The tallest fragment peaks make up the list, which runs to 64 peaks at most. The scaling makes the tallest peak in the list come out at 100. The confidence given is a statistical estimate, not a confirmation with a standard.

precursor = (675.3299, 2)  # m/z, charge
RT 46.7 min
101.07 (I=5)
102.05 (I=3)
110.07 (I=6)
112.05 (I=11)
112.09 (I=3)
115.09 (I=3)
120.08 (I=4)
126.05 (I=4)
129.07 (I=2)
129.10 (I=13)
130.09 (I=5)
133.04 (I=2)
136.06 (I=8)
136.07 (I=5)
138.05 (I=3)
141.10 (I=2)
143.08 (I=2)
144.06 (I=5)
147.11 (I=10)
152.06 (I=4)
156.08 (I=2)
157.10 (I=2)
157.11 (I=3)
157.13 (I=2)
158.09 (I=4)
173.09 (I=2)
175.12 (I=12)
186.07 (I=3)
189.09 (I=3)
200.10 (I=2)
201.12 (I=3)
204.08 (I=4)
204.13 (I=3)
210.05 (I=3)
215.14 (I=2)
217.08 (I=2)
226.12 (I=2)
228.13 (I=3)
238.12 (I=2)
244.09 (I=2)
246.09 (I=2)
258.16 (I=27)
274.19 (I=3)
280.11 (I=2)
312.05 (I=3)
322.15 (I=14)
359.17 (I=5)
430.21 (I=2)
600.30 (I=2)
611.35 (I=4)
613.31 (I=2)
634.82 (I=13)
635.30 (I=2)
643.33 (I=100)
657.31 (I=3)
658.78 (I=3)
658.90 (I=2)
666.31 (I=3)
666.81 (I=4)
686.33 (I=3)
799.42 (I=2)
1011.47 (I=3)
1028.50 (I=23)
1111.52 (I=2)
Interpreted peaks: no assignments
Leading candidate: not identified
Measured neutral mass: 1348.645 Da

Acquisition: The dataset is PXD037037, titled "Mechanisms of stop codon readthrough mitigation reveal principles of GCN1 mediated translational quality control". The study covers Caenorhabditis elegans and Homo sapiens. Proteins were digested with trypsin. Run on Q Exactive HF, fragmented with HCD.